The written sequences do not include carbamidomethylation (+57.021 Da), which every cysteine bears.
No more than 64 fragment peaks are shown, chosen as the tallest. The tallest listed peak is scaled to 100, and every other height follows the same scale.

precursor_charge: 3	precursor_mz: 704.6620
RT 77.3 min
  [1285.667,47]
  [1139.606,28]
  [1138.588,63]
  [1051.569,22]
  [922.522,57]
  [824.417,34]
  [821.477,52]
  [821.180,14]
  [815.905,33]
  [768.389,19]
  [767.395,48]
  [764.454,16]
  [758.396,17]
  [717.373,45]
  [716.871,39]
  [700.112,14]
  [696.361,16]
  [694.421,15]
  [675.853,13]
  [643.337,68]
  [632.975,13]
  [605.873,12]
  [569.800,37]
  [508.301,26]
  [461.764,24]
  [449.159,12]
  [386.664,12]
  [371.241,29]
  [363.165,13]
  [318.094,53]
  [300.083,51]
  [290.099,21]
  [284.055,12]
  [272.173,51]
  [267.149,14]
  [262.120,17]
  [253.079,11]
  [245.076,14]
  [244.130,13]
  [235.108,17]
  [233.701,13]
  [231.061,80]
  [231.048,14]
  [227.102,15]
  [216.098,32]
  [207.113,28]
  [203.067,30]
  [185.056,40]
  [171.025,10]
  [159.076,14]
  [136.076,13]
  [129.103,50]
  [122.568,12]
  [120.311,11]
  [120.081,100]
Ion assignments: 272.173 is y2 +PR; 371.241 is y3 +V; 508.301 is y4 +H; 764.454 is y7 +AGK; 821.477 is y8 +G; 922.522 is y9 +T; 461.764 is y9^2+; 1051.569 is y10 +E; 1138.588 is y11 +S; 569.800 is y11^2+; 1285.667 is y12 +F; 643.337 is y12^2+; 716.871 is y13^2+ +F; 767.395 is y14^2+ +T; 824.417 is y15^2+ +N; 231.061 is b2 +DD; 318.094 is b3 +S; 758.396 is y14-H2O^2+; 815.905 is y15-NH3^2+; 300.083 is b3-H2O; 203.067 is a2; 290.099 is a3; 159.076 is internal TG; 207.113 is internal SF-CO; 216.098 is internal NT; 235.108 is internal SF; 262.120 is internal FN; 363.165 is internal FNT; 120.081 is imm F; 717.373 is y13^2+ iso1
Assignment: DDSFNTFFSETGAGKHVPR - 99%
Modified residues: none
Formula: C93H134N26O31
Monoisotopic mass: 2110.9708 Da
Error: -3.2 ppm
Intensity explained: 74%
Neutral mass: 2110.964 Da

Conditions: Material from Trichoplusia ni was analysed. Conditions of this sample: strain: High Five cells; material: purified recombinant human UBR4/KCMF1/CALM1 complex with copurified insect proteins; extract: HisTrap affinity and size-exclusion purification. Digestion was done with Asp-N. MS instrument: Orbitrap Exploris 480 | fragmentation: HCD.